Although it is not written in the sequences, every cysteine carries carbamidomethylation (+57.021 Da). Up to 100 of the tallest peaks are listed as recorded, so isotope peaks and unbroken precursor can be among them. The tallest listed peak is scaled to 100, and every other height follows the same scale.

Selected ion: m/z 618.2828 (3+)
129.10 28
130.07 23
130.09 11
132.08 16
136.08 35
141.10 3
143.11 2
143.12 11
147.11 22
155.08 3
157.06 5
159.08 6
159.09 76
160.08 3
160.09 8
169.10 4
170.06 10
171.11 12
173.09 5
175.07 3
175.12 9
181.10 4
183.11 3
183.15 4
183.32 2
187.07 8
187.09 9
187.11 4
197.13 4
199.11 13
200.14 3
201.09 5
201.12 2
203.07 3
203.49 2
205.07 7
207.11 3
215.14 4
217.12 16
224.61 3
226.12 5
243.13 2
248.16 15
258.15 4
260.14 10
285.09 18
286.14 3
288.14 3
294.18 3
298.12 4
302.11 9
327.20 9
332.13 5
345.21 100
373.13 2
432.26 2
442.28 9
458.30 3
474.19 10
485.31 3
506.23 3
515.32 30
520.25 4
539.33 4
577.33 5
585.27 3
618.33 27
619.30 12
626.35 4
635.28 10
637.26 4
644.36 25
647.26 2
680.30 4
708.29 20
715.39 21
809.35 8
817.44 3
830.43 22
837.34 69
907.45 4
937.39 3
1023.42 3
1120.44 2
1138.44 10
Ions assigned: 147.11 -> y1, 248.16 -> y2, 345.21 -> y3, 458.30 -> y4, 515.32 -> y5, 644.36 -> y6, 715.39 -> y7, 830.43 -> y8, 203.07 -> b2, 474.19 -> b4, 637.26 -> b5, 708.29 -> b6, 837.34 -> b7, 1023.42 -> b8, 1138.44 -> b9, 129.10 -> y1-H2O, 130.09 -> y1-NH3, 327.20 -> y3-H2O, 626.35 -> y6-H2O, 1120.44 -> b9-H2O, 175.07 -> a2, 680.30 -> a6, 809.35 -> a7, 143.12 -> int. GL-CO, 159.08 -> int. DA-CO, 171.11 -> int. GL, 173.09 -> int. AE-CO, 181.10 -> int. PT-H2O, 187.07 -> int. DA, 199.11 -> int. PT, 201.09 -> int. AE, 302.11 -> int. WD, 520.25 -> int. RYAE, 136.08 -> immonium Y, 159.09 -> immonium W, 160.09 -> immonium W iso1
Leading candidate: SDDRYAEWDAEGLPTK, 0.99
PTMs: none | Chemical formula: C80H117N21O30 | Monoisotopic mass: 1851.8275 Da | Mass error: -0.5 ppm | Bond coverage: 13 of 15 | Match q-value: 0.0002 | Source protein: cysteine--tRNA ligase (BJF96_g6768, A0A2J8CUM2) | Protein's organism: Verticillium dahliae | Order not fixed by the main ion series: S1-D2, D3-R4

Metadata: organism=Verticillium dahliae JR2. Sample details: strain: JR2; material: mycelium; medium: potato dextrose medium; time: 5 days growth; extract: GFP-Trap pull-down eluate. Digested with trypsin. Data were collected on Q Exactive HF. The software merged each recognised isotope cluster into one peak at charge 1.